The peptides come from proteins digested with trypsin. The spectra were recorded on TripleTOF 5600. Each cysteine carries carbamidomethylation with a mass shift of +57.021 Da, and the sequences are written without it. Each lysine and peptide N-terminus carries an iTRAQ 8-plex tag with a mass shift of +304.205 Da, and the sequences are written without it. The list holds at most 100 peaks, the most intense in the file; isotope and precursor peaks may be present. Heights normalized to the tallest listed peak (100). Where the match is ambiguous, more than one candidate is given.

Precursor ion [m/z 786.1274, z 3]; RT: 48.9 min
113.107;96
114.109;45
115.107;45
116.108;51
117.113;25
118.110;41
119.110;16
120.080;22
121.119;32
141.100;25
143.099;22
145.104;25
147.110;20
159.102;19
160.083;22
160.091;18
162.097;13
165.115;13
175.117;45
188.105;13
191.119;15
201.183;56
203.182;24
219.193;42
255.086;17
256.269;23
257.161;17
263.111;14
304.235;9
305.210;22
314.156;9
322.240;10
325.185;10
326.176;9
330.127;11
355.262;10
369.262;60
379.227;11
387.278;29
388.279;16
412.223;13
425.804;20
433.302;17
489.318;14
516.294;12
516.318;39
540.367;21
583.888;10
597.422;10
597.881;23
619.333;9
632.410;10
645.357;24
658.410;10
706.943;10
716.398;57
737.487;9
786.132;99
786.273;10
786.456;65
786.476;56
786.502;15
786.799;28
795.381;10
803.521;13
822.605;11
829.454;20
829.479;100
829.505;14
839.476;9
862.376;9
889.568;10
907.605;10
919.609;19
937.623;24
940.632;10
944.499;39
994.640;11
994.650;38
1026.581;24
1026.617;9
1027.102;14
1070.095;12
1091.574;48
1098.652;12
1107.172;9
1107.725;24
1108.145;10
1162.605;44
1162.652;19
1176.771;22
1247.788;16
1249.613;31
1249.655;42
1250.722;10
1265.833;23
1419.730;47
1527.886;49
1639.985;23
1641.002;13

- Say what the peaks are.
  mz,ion
175.117,y1
387.278,y3
516.318,y4
645.357,y5
716.398,y6
829.479,y7
944.499,y8
1091.574,y9
1162.605,y10
1249.655,y11
1419.730,y13
369.262,b1²⁺
425.804,b2²⁺
937.623,b3
994.650,b4
1107.725,b5
597.881,b6²⁺
706.943,b8²⁺
1527.886,b9
257.161,y2-NH3
919.609,b3-H2O
489.318,b4-NH3²⁺
1176.771,b6-H2O
1247.788,b7-H2O
822.605,a2
786.132,precursor³⁺
330.127,internal-AEE
305.210,whole tag
113.107,reporter ion
114.109,reporter ion
115.107,reporter ion
116.108,reporter ion
117.113,reporter ion
118.110,reporter ion
119.110,reporter ion
121.119,reporter ion
388.279,y3+i

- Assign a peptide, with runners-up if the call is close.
  1) KLSGLSAFDIAEELVR (confident)